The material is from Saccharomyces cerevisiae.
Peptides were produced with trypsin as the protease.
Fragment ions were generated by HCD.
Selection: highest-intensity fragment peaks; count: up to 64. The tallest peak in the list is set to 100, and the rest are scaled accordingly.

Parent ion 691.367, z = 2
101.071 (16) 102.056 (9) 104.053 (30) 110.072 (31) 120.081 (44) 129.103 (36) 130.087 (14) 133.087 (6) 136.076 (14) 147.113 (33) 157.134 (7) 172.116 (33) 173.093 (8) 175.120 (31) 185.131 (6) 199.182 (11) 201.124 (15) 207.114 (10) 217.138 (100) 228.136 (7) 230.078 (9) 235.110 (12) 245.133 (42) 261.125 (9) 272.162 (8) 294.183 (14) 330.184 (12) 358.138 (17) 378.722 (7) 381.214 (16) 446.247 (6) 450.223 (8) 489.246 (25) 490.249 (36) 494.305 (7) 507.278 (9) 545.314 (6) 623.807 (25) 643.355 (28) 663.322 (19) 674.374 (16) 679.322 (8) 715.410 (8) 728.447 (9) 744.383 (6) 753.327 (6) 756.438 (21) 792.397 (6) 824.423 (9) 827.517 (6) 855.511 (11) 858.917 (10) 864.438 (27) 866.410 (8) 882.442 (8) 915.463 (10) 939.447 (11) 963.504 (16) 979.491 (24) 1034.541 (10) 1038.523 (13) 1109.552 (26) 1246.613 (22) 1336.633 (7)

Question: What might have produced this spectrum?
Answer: FSIAVTALESESK (99%)

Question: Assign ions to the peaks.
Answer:
ion	m/z
imm E	102.06
imm F	120.08
y1-H2O	129.10
y1-NH3	130.09
y1	147.11
a2	207.11
b2	235.11
b3-H2O	330.18
y4	450.22
y8	864.44
y9	963.50
y10	1034.54